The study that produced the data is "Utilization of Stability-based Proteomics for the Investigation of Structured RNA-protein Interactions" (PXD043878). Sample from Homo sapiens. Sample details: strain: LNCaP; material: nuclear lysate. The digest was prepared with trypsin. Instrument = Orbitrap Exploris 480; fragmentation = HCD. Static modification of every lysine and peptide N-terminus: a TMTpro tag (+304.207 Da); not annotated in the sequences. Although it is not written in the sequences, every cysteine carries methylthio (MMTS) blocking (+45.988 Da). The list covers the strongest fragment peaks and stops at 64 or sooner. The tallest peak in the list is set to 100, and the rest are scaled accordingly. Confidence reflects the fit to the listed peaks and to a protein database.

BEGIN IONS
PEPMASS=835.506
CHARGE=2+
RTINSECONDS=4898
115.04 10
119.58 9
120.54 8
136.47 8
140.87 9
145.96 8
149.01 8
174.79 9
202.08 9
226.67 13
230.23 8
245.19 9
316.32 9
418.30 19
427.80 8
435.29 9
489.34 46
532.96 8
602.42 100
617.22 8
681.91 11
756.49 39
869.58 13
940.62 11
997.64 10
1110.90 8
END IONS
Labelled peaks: 245.19 [y2 +LL], 418.30 [b1 +I], 489.34 [b2 +A], 602.42 [b3 +I], 756.49 [b5 +PG], 869.58 [b6 +L], 940.62 [b7 +A], 997.64 [b8 +G], 202.08 [int(NS)]
Candidate: IAIPGLAGAGNSVLL (prob. 0.99)
Modifications: only the fixed ones; Chemical formula: C70[13C]7H133N17[15N]2O21; Calculated monoisotopic mass: 1669.0099 Da; Explained intensity: 63%; Backbone bonds with an ion: 8 of 14; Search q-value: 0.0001; Protein match: Polypyrimidine tract-binding protein 1 (PTBP1, P26599); Organism: Homo sapiens; Observed mass: 1668.997 Da; Termini: one end was not made by the enzyme; Stretches of unproven order: P4-G5, A9-V13